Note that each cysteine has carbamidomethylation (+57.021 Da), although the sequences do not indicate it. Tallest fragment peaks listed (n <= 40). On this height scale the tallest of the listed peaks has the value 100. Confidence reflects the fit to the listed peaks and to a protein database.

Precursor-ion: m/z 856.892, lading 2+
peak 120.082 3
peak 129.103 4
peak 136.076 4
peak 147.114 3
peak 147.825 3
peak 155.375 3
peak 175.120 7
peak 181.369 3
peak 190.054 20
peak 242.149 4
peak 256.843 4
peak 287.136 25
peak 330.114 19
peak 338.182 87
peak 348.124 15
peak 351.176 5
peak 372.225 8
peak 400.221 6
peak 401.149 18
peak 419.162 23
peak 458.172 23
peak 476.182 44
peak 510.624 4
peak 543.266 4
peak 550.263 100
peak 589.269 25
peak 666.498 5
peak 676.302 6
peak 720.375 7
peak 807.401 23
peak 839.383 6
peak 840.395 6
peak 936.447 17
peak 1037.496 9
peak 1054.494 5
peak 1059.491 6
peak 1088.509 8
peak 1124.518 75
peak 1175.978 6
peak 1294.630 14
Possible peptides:
- (ac)-M(ox)TGAGISTESGIPDYR - confident, 99%
Theoretical neutral mass: 1711.7723 Da | Intensity explained: 86% | Bond coverage: 12 of 15 | Protein: NAD-dependent protein lipoamidase sirtuin-4, mitochondrial (SIRT4, Q9Y6E7) | Location: 60-75 | Residues the ladder does not order: T2-G3, G11-I12, P13-D14
Peaks accounted for:
peak 120.082 3 n/a
peak 129.103 4 n/a
peak 136.076 4 immonium Y
peak 147.114 3 n/a
peak 147.825 3 n/a
peak 155.375 3 n/a
peak 175.120 7 y(1)
peak 181.369 3 n/a
peak 190.054 20 b(1)
peak 242.149 4 int(AGI)
peak 256.843 4 n/a
peak 287.136 25 int(TGAG)
peak 330.114 19 b(3)-H2O
peak 338.182 87 y(2)
peak 348.124 15 b(3)
peak 351.176 5 n/a
peak 372.225 8 n/a
peak 400.221 6 n/a
peak 401.149 18 b(4)-H2O
peak 419.162 23 b(4)
peak 458.172 23 b(5)-H2O
peak 476.182 44 b(5)
peak 510.624 4 n/a
peak 543.266 4 n/a
peak 550.263 100 y(4)
peak 589.269 25 b(6)
peak 666.498 5 n/a
peak 676.302 6 b(7)
peak 720.375 7 y(6)
peak 807.401 23 y(7)
peak 839.383 6 n/a
peak 840.395 6 n/a
peak 936.447 17 y(8)
peak 1037.496 9 y(9)
peak 1054.494 5 n/a
peak 1059.491 6 n/a
peak 1088.509 8 n/a
peak 1124.518 75 y(10)
peak 1175.978 6 n/a
peak 1294.630 14 y(12)

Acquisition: Taxonomy: Homo sapiens. The method of fragmentation was HCD.